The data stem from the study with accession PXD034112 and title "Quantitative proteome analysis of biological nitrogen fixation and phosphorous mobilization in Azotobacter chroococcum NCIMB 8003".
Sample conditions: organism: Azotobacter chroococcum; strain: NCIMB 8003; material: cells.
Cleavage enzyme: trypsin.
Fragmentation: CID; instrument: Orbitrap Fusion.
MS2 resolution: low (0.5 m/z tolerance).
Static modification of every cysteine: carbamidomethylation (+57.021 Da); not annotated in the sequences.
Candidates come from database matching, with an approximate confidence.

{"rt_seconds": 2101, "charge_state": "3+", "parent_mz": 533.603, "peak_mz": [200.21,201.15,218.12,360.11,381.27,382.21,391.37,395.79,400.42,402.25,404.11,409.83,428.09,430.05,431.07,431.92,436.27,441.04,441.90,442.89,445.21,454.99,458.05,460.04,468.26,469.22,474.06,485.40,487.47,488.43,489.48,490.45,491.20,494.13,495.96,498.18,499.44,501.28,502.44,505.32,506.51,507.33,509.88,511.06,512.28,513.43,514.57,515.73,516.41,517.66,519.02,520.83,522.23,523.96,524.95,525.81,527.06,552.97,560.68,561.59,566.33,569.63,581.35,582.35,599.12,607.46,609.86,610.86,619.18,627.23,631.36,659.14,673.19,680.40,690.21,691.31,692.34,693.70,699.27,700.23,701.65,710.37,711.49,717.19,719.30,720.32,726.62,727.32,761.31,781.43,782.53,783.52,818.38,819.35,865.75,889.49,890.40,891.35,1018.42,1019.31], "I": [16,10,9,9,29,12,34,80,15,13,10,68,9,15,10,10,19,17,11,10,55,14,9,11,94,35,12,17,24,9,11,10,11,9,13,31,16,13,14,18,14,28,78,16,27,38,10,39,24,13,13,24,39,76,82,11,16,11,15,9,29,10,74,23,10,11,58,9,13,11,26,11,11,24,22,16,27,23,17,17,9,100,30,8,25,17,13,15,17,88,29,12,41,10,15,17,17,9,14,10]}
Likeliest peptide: AKTECEVAEISYAK [99%]
PTMs: only the fixed ones | Molecular formula: C68H111N17O25S | Calculated mass: 1597.7658 Da | Bond coverage: 8 of 13 | Measured neutral mass: 1597.787 Da | Order not shown by the fragments: A1-C5, A13-K14
Identified fragments:
ion	m/z
y2 +AK	218.12
y3 +Y	381.27
y4 +S	468.26
y5 +I	581.35
y6 +E	710.37
y7 +A	781.43
y7 2+	391.37
y8 2+ +V	441.04
y9 2+ +E	505.32
b6	719.30
b7 +V	818.38
b7 2+	409.83
b8 +A	889.49
b8 2+	445.21
b9 +E	1018.42
b9 2+	509.88
b10 2+ +I	566.33
b11 2+ +S	609.86
b2 or y2-H2O	200.21
y4 13C	469.22
y5 13C	582.35
y6 13C	711.49
y7 13C	782.53
b7 13C	819.35
b9 13C	1019.31